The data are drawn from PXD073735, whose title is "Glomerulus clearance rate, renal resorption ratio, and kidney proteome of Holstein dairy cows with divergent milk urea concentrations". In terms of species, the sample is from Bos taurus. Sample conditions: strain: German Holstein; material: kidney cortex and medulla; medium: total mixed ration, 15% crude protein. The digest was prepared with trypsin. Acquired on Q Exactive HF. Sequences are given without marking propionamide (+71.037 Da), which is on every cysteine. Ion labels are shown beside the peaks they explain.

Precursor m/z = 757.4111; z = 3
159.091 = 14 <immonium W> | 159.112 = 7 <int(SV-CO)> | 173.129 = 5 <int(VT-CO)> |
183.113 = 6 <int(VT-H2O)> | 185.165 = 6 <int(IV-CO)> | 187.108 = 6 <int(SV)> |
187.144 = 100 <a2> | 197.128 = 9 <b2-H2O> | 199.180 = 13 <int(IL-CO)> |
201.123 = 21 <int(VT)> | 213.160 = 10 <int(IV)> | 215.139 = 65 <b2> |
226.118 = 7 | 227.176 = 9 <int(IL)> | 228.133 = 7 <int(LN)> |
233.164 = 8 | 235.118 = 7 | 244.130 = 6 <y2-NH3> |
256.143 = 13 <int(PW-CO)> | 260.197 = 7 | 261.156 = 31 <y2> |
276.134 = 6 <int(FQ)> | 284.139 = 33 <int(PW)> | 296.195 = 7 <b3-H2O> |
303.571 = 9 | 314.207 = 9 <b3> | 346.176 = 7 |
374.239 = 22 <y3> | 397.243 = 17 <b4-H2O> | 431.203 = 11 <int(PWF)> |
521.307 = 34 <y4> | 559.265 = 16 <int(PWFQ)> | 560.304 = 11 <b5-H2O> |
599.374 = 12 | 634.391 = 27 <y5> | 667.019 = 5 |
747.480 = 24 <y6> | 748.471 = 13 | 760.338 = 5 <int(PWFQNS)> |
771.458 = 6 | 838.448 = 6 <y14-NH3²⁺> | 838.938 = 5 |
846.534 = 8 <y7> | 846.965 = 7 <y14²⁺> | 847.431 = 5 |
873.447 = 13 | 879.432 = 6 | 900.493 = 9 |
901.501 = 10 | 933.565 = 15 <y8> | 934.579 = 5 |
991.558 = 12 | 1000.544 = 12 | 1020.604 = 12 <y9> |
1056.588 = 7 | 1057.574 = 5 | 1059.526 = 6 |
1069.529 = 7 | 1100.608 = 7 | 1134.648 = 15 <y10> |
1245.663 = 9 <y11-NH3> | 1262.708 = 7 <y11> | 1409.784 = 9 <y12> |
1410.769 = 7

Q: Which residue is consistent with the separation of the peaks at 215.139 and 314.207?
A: With a residue mass of 99.068, valine (V) matches the gap of 99.068.

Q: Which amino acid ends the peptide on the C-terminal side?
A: K = lysine.

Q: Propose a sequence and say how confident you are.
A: TIVTYPWFQNSSVILFLNK
ID confidence: very strong
Other possibilities: n/a

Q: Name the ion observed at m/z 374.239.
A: m/z 374.239 = y3; the last 3 residues (LNK), charge 1+.

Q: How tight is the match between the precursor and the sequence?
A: Using the theoretical m/z of 757.4122, one obtains an error of -1.4 ppm.

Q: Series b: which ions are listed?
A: b2 and b3.

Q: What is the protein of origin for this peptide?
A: Guanine nucleotide-binding protein subunit alpha-11 (GNA11, P38409), residues 257 to 275.